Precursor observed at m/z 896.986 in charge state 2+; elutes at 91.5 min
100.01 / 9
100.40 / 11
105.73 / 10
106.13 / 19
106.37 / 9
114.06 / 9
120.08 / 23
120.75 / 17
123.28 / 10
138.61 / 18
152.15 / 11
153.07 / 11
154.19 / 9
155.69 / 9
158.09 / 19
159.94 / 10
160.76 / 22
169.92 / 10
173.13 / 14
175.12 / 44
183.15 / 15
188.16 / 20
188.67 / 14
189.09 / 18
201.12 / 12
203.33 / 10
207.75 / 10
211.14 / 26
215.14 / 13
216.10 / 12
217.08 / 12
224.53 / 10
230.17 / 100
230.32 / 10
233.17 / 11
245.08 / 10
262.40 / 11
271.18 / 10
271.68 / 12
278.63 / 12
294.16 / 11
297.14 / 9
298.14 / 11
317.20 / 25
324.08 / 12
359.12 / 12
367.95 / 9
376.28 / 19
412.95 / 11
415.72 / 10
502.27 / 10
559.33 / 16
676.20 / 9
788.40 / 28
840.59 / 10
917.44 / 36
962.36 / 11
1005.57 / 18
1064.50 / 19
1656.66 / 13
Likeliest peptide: [TMT6plex]-SLENDEFITNLLR [secure]
Formula: C76[13C]4H130N19[15N]O26
Monoisotopic mass: 1791.9570 Da
Intensity explained: 37%
Bond coverage: 6 of 12
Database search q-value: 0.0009
Order not shown by the fragments: L2-E3, N4-D5, I8-L12
Fragment assignments: 175.12 is y1, 1005.57 is y8, 317.20 is b1, 559.33 is b3, 788.40 is b5, 917.44 is b6, 1064.50 is b7, 158.09 is y1-17, 271.18 is y2-17, 359.12 is internal-END, 120.08 is F immonium, 230.17 is tag ion

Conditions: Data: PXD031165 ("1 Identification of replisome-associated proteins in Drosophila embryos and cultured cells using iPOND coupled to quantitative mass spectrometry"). The sample originates from Drosophila melanogaster. Sample details: material: whole embryos; time: 3-5 h after egg laying (post-MZT); extract: iPOND streptavidin pull-down of EdU-labelled nascent chromatin; multiplexed conditions: EdU pulse and thymidine chase replicates. enzyme=trypsin. Spectra were acquired by HCD fragmentation.